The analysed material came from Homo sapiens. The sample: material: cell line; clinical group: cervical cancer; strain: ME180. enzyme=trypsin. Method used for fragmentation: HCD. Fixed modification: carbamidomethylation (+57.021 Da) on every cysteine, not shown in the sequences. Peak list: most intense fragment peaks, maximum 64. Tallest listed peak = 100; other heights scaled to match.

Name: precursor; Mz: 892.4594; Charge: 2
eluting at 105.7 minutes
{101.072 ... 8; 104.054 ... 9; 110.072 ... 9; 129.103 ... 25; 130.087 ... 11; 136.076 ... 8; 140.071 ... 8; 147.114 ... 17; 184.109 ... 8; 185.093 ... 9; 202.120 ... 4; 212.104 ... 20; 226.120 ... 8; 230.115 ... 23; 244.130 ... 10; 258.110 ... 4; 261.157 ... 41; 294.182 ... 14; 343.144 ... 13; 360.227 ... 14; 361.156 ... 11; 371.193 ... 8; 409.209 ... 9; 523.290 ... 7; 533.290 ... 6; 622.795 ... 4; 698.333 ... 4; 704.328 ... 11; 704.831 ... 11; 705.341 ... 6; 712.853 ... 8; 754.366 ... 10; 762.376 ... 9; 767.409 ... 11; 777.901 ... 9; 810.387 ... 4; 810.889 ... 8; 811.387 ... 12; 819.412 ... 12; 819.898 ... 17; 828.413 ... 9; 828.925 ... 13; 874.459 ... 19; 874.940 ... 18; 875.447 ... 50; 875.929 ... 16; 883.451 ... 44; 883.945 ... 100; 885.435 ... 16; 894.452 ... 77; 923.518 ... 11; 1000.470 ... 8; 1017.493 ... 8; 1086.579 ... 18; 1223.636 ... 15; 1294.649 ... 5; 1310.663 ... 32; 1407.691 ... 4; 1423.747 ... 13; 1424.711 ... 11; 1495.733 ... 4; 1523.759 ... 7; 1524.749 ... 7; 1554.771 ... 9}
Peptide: QTMLSHYRPFYVNK
How sure: confident, 99%
Runners-up: none in contention
PTMs: none; Elemental formula: C82H122N22O21S; Intensity explained: 65%; Protein: Tripartite motif-containing protein 29 (TRIM29, Q14134); Location: 565-578; Protein's organism: Homo sapiens; Neutral mass: 1782.904 Da
Ion assignments: a1 101.072 | Imm-M 104.054 | Imm-H 110.072 | y1-H2O 129.103 | y1-NH3 130.087 | Imm-Y 136.076 | y1 147.114 | a2 202.120 | b2-H2O 212.104 | b2 230.115 | y2-NH3 244.130 | y2 261.157 | b3-H2O 343.144 | y3 360.227 | b3 361.156 | y4 523.290 | b10-NH3^2+ 622.795 | b6 698.333 | b11-NH3^2+ 704.328 | b11-NH3^2+ iso1 704.831 | b11^2+ 712.853 | b12^2+ 762.376 | y6 767.409 | y12^2+ 777.901 | b13-H2O^2+ 810.387 | b13-NH3^2+ 810.889 | b13-NH3^2+ iso1 811.387 | b13^2+ 819.412 | y13-NH3^2+ 819.898 | y13^2+ 828.413 | precursor-H2O^2+ 883.451 | precursor-NH3^2+ 883.945 | y7 923.518 | b8-NH3 1000.470 | b8 1017.493 | y8 1086.579 | y9 1223.636 | y10 1310.663 | y11 1423.747 | b12 1523.759 | y12 1554.771